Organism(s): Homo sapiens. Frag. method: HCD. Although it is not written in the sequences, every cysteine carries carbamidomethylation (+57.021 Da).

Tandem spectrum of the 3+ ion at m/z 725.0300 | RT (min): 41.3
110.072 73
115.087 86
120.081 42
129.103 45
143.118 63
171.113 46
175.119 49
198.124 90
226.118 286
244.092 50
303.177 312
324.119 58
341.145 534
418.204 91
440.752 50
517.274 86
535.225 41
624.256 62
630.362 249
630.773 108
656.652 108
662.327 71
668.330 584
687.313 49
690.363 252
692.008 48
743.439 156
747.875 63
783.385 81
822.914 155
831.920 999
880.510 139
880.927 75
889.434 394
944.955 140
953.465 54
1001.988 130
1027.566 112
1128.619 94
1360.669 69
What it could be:
* VAPQDPADGGHTFHILVDAGR, secure, 99%
PTMs: none; Molecular formula: C95H145N29O30; Theoretical neutral mass: 2172.0712 Da; Error: -1.4 ppm; Matched intensity: 86%; From protein: Testis-specific Y-encoded-like protein 6 (TSPYL6, Q8N831); Protein positions: 59-79
Fragment annotation: H immonium (110.072), F immonium (120.081), a2 (143.118), b2 (171.113), y1 (175.119), PQ-CO internal (198.124), PQ internal (226.118), QD internal (244.092), y3 (303.177), PQD internal (341.145), y4 (418.204), y8^2 (440.752), y5 (517.274), PADGGH internal (535.225), y6 (630.362), y19^3 (668.330), y13^2 (690.363), y20^3 (692.008), y7 (743.439), y14^2 (747.875), y16-H2O^2 (822.914), y16^2 (831.920), y17-NH3^2 (880.927), y17^2 (889.434), y18-NH3^2 (944.955), y18^2 (953.465), y19^2 (1001.988), y9 (1027.566), y10 (1128.619)